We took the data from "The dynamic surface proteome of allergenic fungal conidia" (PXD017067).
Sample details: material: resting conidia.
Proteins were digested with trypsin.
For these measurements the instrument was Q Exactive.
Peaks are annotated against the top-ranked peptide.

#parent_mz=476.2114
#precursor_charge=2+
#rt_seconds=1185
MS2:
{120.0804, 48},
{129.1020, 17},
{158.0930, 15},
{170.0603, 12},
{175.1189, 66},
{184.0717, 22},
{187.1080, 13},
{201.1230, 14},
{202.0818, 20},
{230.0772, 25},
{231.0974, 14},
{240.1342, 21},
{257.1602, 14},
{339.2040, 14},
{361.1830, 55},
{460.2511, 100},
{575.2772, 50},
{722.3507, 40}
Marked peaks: 120.0804 (immonium F), 158.0930 (y1-NH3), 175.1189 (y1), 202.0818 (a2), 230.0772 (b2), 361.1830 (y3), 460.2511 (y4), 575.2772 (y5), 722.3507 (y6)
Call: NDFDVGER (confident)
Mods: none; Precursor mass error: -1.2 ppm; Explained intensity: 75%; Backbone bonds with an ion: 5 of 7; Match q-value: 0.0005; Protein: Asp-hemolysin (AFUA_3G00590, Q00050); Measured neutral mass: 950.408 Da; Cleavage: one end was not made by the enzyme